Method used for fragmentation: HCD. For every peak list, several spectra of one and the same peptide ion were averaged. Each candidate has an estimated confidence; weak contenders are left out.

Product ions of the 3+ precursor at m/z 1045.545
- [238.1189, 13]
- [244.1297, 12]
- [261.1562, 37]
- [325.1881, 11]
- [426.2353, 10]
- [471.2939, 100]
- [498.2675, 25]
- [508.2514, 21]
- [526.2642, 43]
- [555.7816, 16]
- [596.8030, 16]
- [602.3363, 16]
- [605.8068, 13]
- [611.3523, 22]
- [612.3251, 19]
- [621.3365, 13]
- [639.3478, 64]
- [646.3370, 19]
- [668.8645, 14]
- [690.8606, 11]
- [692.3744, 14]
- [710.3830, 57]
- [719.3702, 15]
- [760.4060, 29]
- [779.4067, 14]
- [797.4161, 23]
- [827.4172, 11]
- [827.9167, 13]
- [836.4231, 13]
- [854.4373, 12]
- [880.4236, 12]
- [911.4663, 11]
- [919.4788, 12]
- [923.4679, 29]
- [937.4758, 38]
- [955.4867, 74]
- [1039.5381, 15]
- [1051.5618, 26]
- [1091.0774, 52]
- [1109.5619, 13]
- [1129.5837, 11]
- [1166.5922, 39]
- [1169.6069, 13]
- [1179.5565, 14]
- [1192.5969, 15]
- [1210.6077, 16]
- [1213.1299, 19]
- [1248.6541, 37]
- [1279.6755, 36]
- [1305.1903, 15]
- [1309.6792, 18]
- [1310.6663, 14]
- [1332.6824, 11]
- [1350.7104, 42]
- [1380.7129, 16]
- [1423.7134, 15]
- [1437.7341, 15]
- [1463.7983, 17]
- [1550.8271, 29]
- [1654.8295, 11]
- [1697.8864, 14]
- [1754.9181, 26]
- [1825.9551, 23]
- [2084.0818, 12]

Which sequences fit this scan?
{"SLTSHLASGTPGTVAGFSLALDKYGTMPLNK": 0.99}

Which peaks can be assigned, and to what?
244.1297: y2-NH3, 261.1562: y2, 325.1881: int(PLN), 426.2353: int(PGTVA), 471.2939: y4, 498.2675: a5, 508.2514: b5-H2O, 526.2642: b5, 596.8030: b13-H2O²⁺, 602.3363: y5, 605.8068: b13²⁺, 611.3523: a6, 621.3365: b6-H2O, 639.3478: b6, 646.3370: b14-H2O²⁺, 690.8606: b15²⁺, 692.3744: b7-H2O, 710.3830: b7, 719.3702: b16²⁺, 760.4060: y7, 779.4067: b8-H2O, 797.4161: b8, 827.4172: b18-H2O²⁺, 827.9167: b18-H2O²⁺ iso1, 836.4231: b18²⁺, 854.4373: b9, 919.4788: b20-H2O²⁺, 923.4679: y8, 937.4758: b10-H2O, 955.4867: b10, 1039.5381: precursor-H2O³⁺, 1051.5618: y9, 1109.5619: b12, 1166.5922: y10, 1169.6069: y23²⁺, 1192.5969: b13-H2O, 1210.6077: b13, 1213.1299: y24²⁺, 1248.6541: y25²⁺, 1279.6755: y11, 1305.1903: y26²⁺, 1309.6792: b14, 1310.6663: b14 iso1, 1332.6824: b27²⁺, 1350.7104: y12, 1380.7129: b15, 1437.7341: b16, 1463.7983: y13, 1550.8271: y14, 1697.8864: y15, 1754.9181: y16, 1825.9551: y17, 2084.0818: b22

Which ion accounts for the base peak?
At m/z 471.2939 the ion is y4, which denotes the last 4 residues (PLNK), charge 1+.

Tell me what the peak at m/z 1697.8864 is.
m/z 1697.8864 corresponds to y15, i.e. the last 15 residues (FSLALDKYGTMPLNK), charge 1+.